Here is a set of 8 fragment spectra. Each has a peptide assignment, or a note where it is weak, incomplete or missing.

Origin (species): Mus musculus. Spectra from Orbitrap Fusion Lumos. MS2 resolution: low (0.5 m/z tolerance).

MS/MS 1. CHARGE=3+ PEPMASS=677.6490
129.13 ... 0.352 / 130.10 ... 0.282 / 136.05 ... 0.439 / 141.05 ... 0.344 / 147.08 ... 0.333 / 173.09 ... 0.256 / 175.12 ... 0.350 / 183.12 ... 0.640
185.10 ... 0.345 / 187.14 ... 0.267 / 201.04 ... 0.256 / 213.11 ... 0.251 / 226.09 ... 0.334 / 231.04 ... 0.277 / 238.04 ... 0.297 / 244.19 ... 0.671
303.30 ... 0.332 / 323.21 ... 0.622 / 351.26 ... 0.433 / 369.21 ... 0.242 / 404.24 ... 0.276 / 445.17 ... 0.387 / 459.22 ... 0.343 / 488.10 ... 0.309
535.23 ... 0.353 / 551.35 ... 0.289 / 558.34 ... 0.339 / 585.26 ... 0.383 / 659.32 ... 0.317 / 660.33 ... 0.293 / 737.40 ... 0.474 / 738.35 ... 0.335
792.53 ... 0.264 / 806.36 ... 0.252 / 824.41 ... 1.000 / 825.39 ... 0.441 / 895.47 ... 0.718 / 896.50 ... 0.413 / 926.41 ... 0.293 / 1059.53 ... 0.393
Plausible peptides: unidentified

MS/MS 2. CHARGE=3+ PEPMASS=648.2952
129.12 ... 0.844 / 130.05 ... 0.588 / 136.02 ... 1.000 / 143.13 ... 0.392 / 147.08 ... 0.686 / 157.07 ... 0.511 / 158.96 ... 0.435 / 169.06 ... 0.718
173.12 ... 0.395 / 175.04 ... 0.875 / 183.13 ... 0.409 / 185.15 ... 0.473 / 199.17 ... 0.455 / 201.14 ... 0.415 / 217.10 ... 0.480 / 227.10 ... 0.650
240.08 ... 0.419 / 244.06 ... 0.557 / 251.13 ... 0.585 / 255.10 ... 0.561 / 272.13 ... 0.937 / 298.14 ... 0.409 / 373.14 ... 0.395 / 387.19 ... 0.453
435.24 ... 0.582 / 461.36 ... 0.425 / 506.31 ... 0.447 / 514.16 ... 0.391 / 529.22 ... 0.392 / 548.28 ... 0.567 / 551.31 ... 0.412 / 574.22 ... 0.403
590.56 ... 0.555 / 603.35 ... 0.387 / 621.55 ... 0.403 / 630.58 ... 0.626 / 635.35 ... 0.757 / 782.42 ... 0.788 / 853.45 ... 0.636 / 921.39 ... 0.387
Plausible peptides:
* AS(+79.97)PHSSGESVAAFSLYPR (35%)
* ASPHS(+79.97)SGESVAAFSLYPR (20%)
* ASPHSS(+79.97)GESVAAFSLYPR (20%)
* ASPHSSGES(+79.97)VAAFSLYPR (10%)
Source protein: Potassium/sodium hyperpolarization-activated cyclic nucleotide-gated channel 4 (Hcn4, O70507); Residues: 1104-1121; Organism: Mus musculus
Annotation for the first candidate:
- Imm-Y, 136.02
- y(1)-H2O, 157.07
- y(1), 175.04
- y(2), 272.13
- y(3), 435.24
- b(10)-H3PO4²⁺, 461.36
- y(4), 548.28
- y(5), 635.35
- y(6), 782.42
- y(7), 853.45

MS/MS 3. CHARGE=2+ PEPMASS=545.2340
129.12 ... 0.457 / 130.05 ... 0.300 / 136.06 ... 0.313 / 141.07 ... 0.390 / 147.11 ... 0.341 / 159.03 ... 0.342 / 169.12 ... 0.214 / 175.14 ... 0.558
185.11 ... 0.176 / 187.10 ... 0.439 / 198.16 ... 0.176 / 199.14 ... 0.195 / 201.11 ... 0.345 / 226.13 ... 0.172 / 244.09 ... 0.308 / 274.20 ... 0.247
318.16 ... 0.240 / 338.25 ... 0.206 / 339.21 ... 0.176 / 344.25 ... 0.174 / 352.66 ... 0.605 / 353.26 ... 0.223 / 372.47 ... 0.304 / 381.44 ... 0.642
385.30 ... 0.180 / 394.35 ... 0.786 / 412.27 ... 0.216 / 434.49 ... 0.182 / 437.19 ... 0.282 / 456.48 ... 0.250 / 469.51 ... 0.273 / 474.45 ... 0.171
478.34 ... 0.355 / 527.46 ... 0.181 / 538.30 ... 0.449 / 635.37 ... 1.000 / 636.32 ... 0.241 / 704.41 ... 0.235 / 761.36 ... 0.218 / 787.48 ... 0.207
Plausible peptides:
* ADTS(+79.97)PTYVR (95%)
Source protein: Zinc finger protein 219 (Znf219, Q6IQX8); Residues: 685-693; Organism: Mus musculus; Stretches of unproven order: A1-D2, T3-S4
Annotation:
- Imm-Y, 136.06
- a(2), 159.03
- b(2)-H2O, 169.12
- y(1), 175.14
- b(2), 187.10
- y(2), 274.20
- y(5)²⁺, 318.16
- y(6)-H3PO4²⁺, 352.66
- y(3), 437.19
- y(4), 538.30
- y(5), 635.37
- y(5) isotope, 636.32
- y(6)-H3PO4, 704.41

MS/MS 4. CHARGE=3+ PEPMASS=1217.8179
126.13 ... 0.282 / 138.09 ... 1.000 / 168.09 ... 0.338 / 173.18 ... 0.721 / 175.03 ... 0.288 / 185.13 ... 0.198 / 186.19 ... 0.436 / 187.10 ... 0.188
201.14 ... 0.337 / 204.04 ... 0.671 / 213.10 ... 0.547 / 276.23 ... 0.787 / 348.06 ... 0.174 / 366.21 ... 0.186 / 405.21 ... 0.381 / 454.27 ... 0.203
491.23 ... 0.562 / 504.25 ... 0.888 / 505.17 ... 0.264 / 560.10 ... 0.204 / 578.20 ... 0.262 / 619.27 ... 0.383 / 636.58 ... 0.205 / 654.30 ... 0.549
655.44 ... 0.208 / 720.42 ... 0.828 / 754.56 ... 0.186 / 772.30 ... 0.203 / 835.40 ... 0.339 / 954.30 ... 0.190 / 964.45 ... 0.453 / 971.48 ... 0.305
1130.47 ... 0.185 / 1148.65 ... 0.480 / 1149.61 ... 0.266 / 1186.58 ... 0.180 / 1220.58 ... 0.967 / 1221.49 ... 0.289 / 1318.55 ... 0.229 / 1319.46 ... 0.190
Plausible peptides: not identified

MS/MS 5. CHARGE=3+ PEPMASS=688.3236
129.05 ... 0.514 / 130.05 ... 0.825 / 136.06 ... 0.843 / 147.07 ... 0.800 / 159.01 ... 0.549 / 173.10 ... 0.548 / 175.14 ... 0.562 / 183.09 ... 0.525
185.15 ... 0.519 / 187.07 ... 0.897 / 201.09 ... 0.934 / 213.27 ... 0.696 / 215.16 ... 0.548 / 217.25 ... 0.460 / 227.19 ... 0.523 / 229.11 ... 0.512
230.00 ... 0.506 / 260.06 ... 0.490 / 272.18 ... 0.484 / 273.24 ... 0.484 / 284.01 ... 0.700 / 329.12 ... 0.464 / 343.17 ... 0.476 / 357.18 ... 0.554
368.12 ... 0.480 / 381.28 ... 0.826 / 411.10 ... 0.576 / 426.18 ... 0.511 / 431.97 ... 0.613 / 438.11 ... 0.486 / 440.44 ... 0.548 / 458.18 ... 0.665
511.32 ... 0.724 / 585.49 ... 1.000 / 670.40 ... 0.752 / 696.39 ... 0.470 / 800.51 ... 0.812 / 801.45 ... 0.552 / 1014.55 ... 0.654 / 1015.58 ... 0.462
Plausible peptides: unknown

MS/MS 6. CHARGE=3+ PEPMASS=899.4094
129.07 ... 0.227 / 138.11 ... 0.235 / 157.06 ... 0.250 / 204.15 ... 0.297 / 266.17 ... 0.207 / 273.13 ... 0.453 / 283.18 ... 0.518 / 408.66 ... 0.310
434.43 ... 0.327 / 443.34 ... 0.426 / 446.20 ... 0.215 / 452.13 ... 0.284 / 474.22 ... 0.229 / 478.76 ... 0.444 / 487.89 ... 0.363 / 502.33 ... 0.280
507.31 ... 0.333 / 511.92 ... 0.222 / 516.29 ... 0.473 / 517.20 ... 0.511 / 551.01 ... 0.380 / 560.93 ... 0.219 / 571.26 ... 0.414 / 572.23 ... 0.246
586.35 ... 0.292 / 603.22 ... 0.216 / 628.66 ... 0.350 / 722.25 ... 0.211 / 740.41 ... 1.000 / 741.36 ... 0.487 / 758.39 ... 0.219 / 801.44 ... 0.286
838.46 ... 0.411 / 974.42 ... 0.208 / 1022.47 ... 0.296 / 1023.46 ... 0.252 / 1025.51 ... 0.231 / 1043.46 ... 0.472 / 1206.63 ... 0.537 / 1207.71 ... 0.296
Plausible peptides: no confident match

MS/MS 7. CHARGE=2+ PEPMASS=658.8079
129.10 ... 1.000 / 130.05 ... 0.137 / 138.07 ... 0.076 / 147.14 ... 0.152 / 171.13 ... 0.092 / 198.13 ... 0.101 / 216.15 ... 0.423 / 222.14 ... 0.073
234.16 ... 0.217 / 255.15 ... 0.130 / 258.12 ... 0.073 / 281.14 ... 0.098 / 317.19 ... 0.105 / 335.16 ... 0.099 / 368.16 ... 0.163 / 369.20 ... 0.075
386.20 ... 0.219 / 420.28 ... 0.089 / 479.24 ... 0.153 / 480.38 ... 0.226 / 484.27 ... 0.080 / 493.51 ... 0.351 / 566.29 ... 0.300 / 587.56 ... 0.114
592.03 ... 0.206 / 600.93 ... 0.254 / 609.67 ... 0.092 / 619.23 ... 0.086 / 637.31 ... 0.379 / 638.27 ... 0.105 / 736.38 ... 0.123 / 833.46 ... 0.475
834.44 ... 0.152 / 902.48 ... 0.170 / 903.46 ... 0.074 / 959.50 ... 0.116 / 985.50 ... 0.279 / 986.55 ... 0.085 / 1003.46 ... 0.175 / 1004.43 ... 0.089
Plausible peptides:
* SKTS(+79.97)PVASGSTSK (95%)
Source protein: Centrosomal protein of 170 kDa (Cep170, Q6A065); Residues: 1066-1078; Organism: Mus musculus; Stretches of unproven order: S1-K2, G9-S10
Annotation:
- y(1)-H2O, 129.10
- y(1), 147.14
- b(2)-H2O, 198.13
- b(2), 216.15
- y(2), 234.16
- b(3), 317.19
- y(3), 335.16
- b(4)-H3PO4, 386.20
- y(5), 479.24
- b(4), 484.27
- b(11)-H3PO4²⁺, 493.51
- y(6), 566.29
- y(7), 637.31
- y(7) isotope, 638.27
- y(8), 736.38
- y(9), 833.46
- y(9) isotope, 834.44
- y(10)-H3PO4, 902.48
- y(10)-H3PO4 isotope, 903.46
- b(11)-H3PO4, 985.50
- b(11)-H3PO4 isotope, 986.55
- y(11)-H3PO4, 1003.46
- y(11)-H3PO4 isotope, 1004.43

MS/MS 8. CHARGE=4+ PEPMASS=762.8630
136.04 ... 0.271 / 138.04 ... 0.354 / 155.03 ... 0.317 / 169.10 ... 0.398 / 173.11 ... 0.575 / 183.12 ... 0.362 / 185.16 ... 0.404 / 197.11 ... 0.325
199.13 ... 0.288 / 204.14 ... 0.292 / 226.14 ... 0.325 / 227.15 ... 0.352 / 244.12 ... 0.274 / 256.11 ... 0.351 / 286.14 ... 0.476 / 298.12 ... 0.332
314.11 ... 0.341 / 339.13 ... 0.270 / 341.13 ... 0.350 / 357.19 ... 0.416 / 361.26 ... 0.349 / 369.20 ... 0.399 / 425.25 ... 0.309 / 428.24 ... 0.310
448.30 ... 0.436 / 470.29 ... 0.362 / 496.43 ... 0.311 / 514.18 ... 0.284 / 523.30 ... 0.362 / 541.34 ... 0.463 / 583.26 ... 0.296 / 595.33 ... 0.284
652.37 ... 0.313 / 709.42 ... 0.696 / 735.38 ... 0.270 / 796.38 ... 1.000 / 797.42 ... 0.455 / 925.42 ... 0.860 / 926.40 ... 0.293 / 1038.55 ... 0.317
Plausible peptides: none found